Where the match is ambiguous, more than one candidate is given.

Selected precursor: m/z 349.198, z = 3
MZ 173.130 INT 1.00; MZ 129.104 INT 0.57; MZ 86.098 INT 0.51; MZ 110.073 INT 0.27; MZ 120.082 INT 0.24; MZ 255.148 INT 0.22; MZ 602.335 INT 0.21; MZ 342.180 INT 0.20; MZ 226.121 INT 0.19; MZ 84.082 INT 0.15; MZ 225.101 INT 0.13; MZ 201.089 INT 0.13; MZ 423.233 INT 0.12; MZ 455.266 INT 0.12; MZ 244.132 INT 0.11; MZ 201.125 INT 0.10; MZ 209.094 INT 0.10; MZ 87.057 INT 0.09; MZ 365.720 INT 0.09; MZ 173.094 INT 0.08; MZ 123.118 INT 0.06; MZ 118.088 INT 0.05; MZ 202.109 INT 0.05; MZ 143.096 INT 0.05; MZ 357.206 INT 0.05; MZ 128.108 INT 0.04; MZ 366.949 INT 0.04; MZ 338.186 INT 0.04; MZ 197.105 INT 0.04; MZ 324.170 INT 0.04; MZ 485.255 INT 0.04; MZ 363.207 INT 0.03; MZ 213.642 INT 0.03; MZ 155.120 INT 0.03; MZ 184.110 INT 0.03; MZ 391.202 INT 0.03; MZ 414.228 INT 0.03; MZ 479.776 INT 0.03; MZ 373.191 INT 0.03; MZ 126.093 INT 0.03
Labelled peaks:
118.088 → y1
255.148 → y2
342.180 → y3
455.266 → y4
602.335 → y5
365.720 → y6^2
423.233 → y7^2
479.776 → y8^2
201.125 → b2
324.170 → y3-H2O
357.206 → y6-NH3^2
414.228 → y7-H2O^2
173.130 → a2
197.105 → internal-SH-CO
225.101 → internal-SH
244.132 → internal-DK
338.186 → internal-LSH
391.202 → internal-DKF
485.255 → internal-FLSH
84.082 → Imm-K-NH3
86.098 → Imm-L/I
110.073 → Imm-H
120.082 → Imm-F
Best match: SLDKFLSHV
Chance of being right: 99%
Close rivals: none close
Molecular formula: C48H76N12O14; Theoretical neutral mass: 1044.5604 Da; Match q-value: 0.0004; From protein: Hemoglobin subunit theta-1 (HBQ1, P09105); Location: 125-133; Order not fixed by the main ion series: none

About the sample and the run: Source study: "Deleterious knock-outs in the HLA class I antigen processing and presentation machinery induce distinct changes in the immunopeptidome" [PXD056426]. The sample was taken from Homo sapiens. Sample conditions: strain: HAP1; material: cultured cells; extract: HLA class I immunopeptides (W6/32 immunoprecipitation). No protease digestion was performed before the peptides were measured. Spectra were acquired by HCD fragmentation; the instrument was Q Exactive HF.